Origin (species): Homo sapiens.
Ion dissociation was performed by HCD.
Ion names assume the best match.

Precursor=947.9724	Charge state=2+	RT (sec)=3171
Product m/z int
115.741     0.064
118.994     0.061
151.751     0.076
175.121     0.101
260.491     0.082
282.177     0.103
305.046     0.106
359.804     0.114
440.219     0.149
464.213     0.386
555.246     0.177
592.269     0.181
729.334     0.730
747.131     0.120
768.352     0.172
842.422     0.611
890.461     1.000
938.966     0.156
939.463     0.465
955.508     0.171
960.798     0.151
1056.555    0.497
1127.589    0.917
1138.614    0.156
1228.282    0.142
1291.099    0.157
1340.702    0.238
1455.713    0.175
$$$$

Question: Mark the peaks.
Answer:
175.121 → y1
464.213 → y4
592.269 → y5
729.334 → y6
842.422 → y7
955.508 → y8
1056.555 → y9
1127.589 → y10
1340.702 → y12
1455.713 → y13
890.461 → y16(2+)
440.219 → b4
555.246 → b5
768.352 → b7
938.966 → parent-18(2+)
939.463 → parent-17(2+)

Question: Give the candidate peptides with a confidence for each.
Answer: DPLNDNVATLLHQSSDR - confident, 99%

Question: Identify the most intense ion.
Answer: Ion y16(2+) is the peak at m/z 890.461: the last 16 residues (PLNDNVATLLHQSSDR), charge 2+.

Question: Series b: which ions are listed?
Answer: b4, b5 and b7.